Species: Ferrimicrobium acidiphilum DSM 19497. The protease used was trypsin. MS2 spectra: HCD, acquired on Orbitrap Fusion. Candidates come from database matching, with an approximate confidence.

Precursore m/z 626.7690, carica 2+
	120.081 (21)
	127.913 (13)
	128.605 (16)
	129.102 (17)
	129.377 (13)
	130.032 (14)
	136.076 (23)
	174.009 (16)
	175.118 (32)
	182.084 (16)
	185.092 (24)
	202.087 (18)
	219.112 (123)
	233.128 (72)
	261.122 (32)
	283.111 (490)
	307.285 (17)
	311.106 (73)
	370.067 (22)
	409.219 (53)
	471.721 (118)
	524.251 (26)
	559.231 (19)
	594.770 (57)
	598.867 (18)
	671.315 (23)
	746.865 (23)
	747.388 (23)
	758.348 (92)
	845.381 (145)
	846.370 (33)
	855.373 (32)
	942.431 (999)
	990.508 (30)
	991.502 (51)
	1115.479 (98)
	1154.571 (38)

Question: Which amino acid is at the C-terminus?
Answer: Arginine, symbol R.

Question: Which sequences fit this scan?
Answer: M[+15.9949]YPSSFDYAR 99%

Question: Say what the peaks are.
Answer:
m/z 120.081: imm(F)
m/z 136.076: imm(Y)
m/z 175.118: y1
m/z 185.092: internal PS
m/z 233.128: internal YP-CO
m/z 261.122: internal YP
m/z 283.111: a2
m/z 311.106: b2
m/z 409.219: y3
m/z 471.721: y8 2+
m/z 524.251: y4
m/z 594.770: precursor-CH4SO 2+
m/z 671.315: y5
m/z 758.348: y6
m/z 845.381: y7
m/z 942.431: y8

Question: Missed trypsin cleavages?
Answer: Count: 0.

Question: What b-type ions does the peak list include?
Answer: b2.

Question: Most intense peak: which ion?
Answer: The peak at m/z 942.431 is assigned to y8, which represents the last 8 residues (PSSFDYAR), charge 1+.